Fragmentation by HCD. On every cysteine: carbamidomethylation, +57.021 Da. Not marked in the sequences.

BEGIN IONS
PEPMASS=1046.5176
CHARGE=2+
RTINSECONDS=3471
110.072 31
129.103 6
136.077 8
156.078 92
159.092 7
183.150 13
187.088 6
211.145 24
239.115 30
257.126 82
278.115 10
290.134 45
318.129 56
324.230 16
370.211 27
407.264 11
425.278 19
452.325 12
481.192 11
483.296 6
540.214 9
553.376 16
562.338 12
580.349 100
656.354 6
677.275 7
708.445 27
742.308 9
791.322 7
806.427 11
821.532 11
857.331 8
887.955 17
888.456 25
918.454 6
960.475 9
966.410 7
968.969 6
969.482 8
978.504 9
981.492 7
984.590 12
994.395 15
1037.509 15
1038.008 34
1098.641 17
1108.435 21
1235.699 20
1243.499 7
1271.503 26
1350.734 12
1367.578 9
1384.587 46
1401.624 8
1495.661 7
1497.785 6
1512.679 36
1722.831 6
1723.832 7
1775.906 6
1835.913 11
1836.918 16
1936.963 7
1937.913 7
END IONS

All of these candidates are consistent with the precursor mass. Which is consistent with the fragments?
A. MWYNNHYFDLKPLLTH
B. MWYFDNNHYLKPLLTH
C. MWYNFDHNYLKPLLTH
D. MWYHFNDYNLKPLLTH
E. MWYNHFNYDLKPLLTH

Option C. Matched b and y fragment ions: 20 for A, 23 for B, 28 for C, 21 for D and 20 for E.

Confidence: 99%
Peak assignments:
  156.08 y(1)
  257.13 y(2)
  370.21 y(3)
  483.30 y(4)
  580.35 y(5)
  708.45 y(6)
  821.53 y(7)
  984.59 y(8)
  1098.64 y(9)
  1235.70 y(10)
  1350.73 y(11)
  1497.79 y(12)
  806.43 y(13)(2+)
  887.96 y(14)(2+)
  318.13 b(2)
  481.19 b(3)
  742.31 b(5)
  857.33 b(6)
  994.40 b(7)
  1108.44 b(8)
  1271.50 b(9)
  1384.59 b(10)
  1512.68 b(11)
  1722.83 b(13)
  1835.91 b(14)
  918.45 b(14)(2+)
  1936.96 b(15)
  968.97 b(15)(2+)
  239.12 y(2)-H2O
  562.34 y(5)-H2O
  1367.58 b(10)-NH3
  1495.66 b(11)-NH3
  960.48 b(15)-NH3(2+)
  290.13 a(2)
  1243.50 a(9)
  1037.51 p-H2O(2+)
  1038.01 p-NH3(2+)
  183.15 internal-PL-CO
  211.15 internal-PL
  278.12 internal-YN
  324.23 internal-PLL
  425.28 internal-PLLT
  452.33 internal-LKPL
  540.21 internal-YNFD
  110.07 imm H
  136.08 imm Y
  159.09 imm W
  888.46 y(14)(2+) 13C
  1723.83 b(13) 13C
  1836.92 b(14) 13C